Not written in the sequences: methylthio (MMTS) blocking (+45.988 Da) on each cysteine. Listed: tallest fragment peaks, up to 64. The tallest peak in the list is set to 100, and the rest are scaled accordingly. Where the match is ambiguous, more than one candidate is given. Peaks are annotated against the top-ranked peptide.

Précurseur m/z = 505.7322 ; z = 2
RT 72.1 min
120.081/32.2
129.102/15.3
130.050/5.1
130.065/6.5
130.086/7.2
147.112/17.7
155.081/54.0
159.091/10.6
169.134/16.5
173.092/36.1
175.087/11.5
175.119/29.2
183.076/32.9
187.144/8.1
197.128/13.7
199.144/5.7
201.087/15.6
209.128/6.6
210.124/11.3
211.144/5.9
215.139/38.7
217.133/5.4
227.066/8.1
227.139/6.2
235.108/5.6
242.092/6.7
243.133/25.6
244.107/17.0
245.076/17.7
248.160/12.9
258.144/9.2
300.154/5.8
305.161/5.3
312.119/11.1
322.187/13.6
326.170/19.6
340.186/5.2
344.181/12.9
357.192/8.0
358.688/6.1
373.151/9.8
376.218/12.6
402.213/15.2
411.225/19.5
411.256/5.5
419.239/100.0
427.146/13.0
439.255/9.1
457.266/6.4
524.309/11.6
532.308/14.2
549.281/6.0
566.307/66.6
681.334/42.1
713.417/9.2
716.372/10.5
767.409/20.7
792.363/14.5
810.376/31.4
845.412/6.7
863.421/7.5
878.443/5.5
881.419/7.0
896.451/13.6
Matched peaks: {"175.119": "y1", "322.187": "y2", "419.239": "y3", "566.307": "y4", "681.334": "y5", "810.376": "y6", "881.419": "y7", "201.087": "b2", "305.161": "y2-NH3", "402.213": "y3-NH3", "549.281": "y4-NH3", "792.363": "y6-H2O", "183.076": "b2-H2O", "312.119": "b3-H2O", "427.146": "b4-H2O", "173.092": "a2", "227.066": "ED-H2O internal", "245.076": "ED internal", "120.081": "immonium F"}
Top hit: EAEDFPFR
Estimated probability: 99%
Molecular formula: C46H63N11O15 | Theoretical neutral mass: 1009.4505 Da | Explained intensity: 48% | Backbone bonds with an ion: 7 of 7 | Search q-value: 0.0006 | Neutral mass: 1009.450 Da | Termini: one end was not made by the enzyme

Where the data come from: Source species: Marchantia polymorpha. Enzyme: trypsin. Fragmentation was carried out by HCD, with Orbitrap Exploris 480 as the instrument.